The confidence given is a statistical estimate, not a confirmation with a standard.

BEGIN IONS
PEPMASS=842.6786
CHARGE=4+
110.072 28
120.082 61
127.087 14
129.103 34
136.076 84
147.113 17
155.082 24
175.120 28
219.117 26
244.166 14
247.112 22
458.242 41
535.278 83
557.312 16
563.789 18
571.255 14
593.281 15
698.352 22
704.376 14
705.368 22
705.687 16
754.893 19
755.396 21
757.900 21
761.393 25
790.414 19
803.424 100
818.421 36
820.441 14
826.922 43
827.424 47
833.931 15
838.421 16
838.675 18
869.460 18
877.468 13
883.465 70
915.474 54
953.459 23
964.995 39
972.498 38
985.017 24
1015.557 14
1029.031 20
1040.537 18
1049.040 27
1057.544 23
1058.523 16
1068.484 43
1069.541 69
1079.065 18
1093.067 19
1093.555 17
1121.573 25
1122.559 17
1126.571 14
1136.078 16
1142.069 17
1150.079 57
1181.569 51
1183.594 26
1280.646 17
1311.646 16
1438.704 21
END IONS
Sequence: no reliable match
Measured neutral mass: 3366.685 Da

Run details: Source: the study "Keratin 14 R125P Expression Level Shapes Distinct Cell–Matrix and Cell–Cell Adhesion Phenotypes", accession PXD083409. Organism(s): Homo sapiens. Sample conditions: material: integrin adhesion complexes from keratinocytes; time: 72 h culture; extract: DTBP-crosslinked integrin adhesion complex isolation, in-gel trypsin digestion. For digestion, trypsin was used. Which instrument? Q Exactive HF.